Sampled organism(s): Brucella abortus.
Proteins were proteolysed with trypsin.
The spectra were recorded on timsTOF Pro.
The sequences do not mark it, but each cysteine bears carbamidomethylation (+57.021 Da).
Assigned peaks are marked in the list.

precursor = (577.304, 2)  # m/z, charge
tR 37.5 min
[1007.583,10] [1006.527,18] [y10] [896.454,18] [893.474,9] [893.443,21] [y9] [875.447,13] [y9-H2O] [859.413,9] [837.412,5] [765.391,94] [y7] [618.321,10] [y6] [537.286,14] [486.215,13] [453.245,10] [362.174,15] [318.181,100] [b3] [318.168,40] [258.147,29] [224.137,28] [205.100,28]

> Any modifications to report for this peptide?
No modifications to list.

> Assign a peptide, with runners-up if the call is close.
FLGAFGVDATR
Confidence in the match: 0.99

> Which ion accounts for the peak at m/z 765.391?
m/z 765.391 is due to y7, that is, the last 7 residues (FGVDATR), charge 1+.

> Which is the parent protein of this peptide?
Hydrolase, haloacid dehalogenase-like family (BruAb2_0966, Q576T7), residues 159 to 169.

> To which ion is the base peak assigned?
The peak at m/z 318.181 belongs to b3, i.e. the first 3 residues (FLG), charge 1+.

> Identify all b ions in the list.
b3.